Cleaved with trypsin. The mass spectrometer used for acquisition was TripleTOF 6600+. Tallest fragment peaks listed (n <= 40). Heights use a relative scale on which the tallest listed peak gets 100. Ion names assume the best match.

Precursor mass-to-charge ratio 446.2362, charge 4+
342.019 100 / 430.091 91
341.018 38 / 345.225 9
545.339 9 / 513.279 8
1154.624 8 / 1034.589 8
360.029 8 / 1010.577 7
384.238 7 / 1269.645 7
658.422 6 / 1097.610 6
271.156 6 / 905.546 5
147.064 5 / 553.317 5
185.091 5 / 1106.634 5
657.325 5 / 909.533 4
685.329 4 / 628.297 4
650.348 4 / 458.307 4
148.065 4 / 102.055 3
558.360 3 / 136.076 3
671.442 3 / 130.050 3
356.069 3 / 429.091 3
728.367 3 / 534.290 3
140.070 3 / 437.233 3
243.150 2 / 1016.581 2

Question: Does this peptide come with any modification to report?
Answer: No, there is none to report.

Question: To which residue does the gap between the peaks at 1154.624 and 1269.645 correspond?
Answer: Difference 115.021, in line with aspartate (D) (residue mass 115.027).

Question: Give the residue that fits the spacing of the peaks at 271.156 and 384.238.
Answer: Here the gap is 113.082, a match for leucine or isoleucine (L/I) with its residue mass of 113.084.

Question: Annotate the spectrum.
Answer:
102.055,immonium E
271.156,b2
345.225,y3
384.238,b3
458.307,y4
513.279,b4
545.339,y5
628.297,b5
658.422,y6
685.329,b6
909.533,y8
1010.577,y9
1097.610,y10
1154.624,y11
1269.645,y12

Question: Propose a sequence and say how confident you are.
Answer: NRLEDGSTNHLSIGLR
Estimated probability: 0.99
Runners-up: none
Likely co-fragmented peptide: ETAESFLSKPVK/3 at m/z 445.91, with y5 558.360, y6 671.442, y8 905.546, y9 1034.589